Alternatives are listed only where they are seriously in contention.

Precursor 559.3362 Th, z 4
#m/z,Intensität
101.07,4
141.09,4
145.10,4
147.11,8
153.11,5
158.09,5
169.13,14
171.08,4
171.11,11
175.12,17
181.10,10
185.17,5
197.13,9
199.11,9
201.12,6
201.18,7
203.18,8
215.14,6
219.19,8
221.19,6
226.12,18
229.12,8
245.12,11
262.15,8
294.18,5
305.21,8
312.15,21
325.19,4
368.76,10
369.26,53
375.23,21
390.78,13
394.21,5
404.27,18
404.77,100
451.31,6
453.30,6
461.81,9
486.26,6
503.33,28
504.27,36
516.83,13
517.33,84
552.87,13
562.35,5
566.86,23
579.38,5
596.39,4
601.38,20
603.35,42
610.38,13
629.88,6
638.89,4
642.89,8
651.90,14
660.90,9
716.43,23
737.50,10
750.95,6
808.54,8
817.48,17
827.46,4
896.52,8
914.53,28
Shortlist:
- (itraq8)-K(itraq8)APQVSTPTLVEISR	99%
Modified residues: an iTRAQ 8-plex tag on the N-terminus and an iTRAQ 8-plex tag on K1 | Elemental formula: C85[13C]14H172N26[15N]2O29 | Precursor error: -4.4 ppm | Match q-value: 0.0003 | Residues whose order the peaks leave open: none
What each peak is: 101.07 -> immonium Q, 158.09 -> y1-NH3, 171.11 -> internal TP-CO, 175.12 -> y1, 181.10 -> internal TP-H2O, 197.13 -> internal TL-H2O, 199.11 -> internal TP, 201.12 -> internal IS, 215.14 -> internal TL, 226.12 -> internal PQ, 229.12 -> internal VE, 245.12 -> y2-NH3, 262.15 -> y2, 325.19 -> internal PQV, 369.26 -> b1^2, 375.23 -> y3, 404.77 -> b2^2, 453.30 -> b3^2, 486.26 -> y4-H2O, 504.27 -> y4, 517.33 -> b4^2, 566.86 -> b5^2, 601.38 -> b6-H2O^2, 603.35 -> y5, 610.38 -> b6^2, 651.90 -> b7-H2O^2, 660.90 -> b7^2, 716.43 -> y6, 737.50 -> b1, 750.95 -> b9-H2O^2, 808.54 -> b2, 817.48 -> y7, 896.52 -> y8-H2O, 914.53 -> y8

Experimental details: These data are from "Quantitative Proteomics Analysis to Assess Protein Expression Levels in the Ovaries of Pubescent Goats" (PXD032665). Organism of origin: Capra hircus. Peptides were produced with trypsin as the protease. Mass spectrometer used: Q Exactive HF.